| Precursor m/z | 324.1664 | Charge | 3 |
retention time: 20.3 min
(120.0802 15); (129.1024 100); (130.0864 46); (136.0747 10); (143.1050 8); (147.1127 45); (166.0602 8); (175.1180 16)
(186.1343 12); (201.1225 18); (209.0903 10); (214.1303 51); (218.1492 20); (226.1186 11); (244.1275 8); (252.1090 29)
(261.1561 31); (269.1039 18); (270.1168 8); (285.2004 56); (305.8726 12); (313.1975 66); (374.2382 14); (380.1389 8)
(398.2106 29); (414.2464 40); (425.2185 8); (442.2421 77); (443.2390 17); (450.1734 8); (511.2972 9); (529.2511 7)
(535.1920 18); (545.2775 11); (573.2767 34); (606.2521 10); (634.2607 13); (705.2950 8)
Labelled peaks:
147.1127 → y1
261.1561 → y2
398.2106 → y3
529.2511 → y4
214.1303 → b2
313.1975 → b3
442.2421 → b4
573.2767 → b5
129.1024 → y1-H2O
130.0864 → y1-NH3
244.1275 → y2-NH3
425.2185 → b4-NH3
186.1343 → a2
285.2004 → a3
414.2464 → a4
252.1090 → int(HN)
269.1039 → int(MH)
Peptide call: RGVEMHNK, probability 0.99
PTMs: none
Error: -4.2 ppm
Backbone bonds with an ion: 6 of 7
Neutral mass: 969.477 Da
Residues whose order the peaks leave open: R1-G2

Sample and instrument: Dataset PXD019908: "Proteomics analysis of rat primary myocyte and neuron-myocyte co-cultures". Species: Rattus norvegicus. The protease here was trypsin. The mass spectrometer was Q Exactive.